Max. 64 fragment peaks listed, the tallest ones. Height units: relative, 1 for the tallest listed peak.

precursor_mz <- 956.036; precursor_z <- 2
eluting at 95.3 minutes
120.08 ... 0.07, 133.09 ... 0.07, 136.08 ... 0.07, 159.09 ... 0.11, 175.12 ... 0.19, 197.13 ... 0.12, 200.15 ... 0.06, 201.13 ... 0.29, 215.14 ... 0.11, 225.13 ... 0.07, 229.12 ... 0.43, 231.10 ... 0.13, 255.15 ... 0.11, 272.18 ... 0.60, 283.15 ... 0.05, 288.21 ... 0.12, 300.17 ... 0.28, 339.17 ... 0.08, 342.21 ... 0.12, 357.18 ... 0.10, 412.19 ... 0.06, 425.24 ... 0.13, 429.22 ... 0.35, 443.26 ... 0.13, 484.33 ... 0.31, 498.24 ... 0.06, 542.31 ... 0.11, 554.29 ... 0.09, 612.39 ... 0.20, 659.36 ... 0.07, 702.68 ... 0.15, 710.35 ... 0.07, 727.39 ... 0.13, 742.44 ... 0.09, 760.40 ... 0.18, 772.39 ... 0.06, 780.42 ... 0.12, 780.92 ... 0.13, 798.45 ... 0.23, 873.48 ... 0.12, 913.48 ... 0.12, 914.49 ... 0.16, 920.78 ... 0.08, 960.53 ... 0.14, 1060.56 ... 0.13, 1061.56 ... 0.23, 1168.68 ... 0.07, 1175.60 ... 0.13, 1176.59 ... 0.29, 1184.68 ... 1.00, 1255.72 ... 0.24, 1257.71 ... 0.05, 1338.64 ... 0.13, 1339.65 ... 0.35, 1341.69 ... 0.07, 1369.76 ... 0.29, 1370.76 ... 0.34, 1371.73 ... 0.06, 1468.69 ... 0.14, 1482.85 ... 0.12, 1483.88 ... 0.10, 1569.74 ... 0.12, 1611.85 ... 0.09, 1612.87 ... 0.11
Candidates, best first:
  WIELNAPTLITQNELR - 99%
Matched peaks:
1184.68 → y10
272.18 → a2
429.22 → b3
1370.76 → y12 M+1
1369.76 → y12
300.17 → b2
1255.72 → y11
175.12 → y1
760.40 → y6
727.39 → b6
288.21 → y2
1482.85 → y13
873.48 → y7
542.31 → b4
159.09 → immonium W
357.18 → int(ELN)
339.17 → int(ELN-H2O)
710.35 → b6-NH3
659.36 → y5
283.15 → int(NAP)

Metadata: Digestion: trypsin. Setup: Orbitrap Fusion, HCD.